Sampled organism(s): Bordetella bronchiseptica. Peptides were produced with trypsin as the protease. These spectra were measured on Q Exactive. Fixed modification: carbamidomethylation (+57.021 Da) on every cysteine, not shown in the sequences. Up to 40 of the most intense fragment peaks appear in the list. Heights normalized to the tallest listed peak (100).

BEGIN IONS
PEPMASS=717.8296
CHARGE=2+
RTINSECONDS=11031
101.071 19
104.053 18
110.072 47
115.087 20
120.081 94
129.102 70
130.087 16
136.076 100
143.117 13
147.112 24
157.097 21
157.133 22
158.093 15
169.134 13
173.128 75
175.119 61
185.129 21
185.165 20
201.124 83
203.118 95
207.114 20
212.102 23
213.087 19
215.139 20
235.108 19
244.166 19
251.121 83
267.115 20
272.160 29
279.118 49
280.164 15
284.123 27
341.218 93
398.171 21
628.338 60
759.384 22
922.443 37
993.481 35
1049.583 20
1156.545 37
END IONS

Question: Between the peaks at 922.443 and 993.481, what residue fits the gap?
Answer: The match is alanine (A): gap 71.038, residue mass 71.037.

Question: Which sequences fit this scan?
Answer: {"FMYAYMPNLER": "99%"}

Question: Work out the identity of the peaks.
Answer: immonium M (104.05), immonium F (120.08), immonium Y (136.08), y1-NH3 (158.09), y1 (175.12), internal YA-CO (207.11), internal PN (212.10), internal YA (235.11), a2 (251.12), b2 (279.12), internal YAY (398.17), y5 (628.34), y6 (759.38), y7 (922.44), y8 (993.48), y9 (1156.55)

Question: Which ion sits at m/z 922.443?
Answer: The peak at m/z 922.443 is the ion y7, which here means the last 7 residues (YMPNLER), charge 1+.